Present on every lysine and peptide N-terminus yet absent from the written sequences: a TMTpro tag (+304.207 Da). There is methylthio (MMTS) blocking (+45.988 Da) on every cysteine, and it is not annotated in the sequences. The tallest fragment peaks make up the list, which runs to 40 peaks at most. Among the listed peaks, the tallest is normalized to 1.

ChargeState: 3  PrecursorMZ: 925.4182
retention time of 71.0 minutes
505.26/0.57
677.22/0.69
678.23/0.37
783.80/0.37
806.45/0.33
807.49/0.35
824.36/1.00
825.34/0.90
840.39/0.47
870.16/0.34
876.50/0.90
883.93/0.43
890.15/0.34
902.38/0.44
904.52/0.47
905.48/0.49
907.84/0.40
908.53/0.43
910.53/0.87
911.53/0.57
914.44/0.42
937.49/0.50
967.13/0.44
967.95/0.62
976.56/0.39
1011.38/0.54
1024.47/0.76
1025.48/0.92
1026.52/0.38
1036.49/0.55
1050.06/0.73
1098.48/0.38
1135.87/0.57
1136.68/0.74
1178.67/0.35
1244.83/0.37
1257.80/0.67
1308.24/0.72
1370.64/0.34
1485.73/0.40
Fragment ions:
505.26 y4
677.22 y6 +GD
824.36 y7 +F
937.49 y8 +I
1024.47 y9 +S
870.16 y15²⁺
806.45 b5
1036.49 b7 +TE
807.49 b12²⁺
1135.87 b18²⁺
678.23 y6+i
Candidate peptides:
  DIGSETEFADDEHSIFGDNESR (highly likely)
Backbone bonds with an ion: 8 of 21
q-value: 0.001
Organism: Homo sapiens
Order not shown by the fragments: D1-E5, T6-E7, F8-E12, G17-D18, N19-R22

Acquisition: organism=Homo sapiens. Experimental condition: strain: neuroblastoma cell line expressing inducible ALK-BirA*; material: cells; extract: streptavidin pull-down of biotinylated proteins. enzyme=trypsin. Spectra were recorded on Orbitrap Fusion Lumos using CID fragmentation. Expect fragment mass errors of up to 0.5 m/z.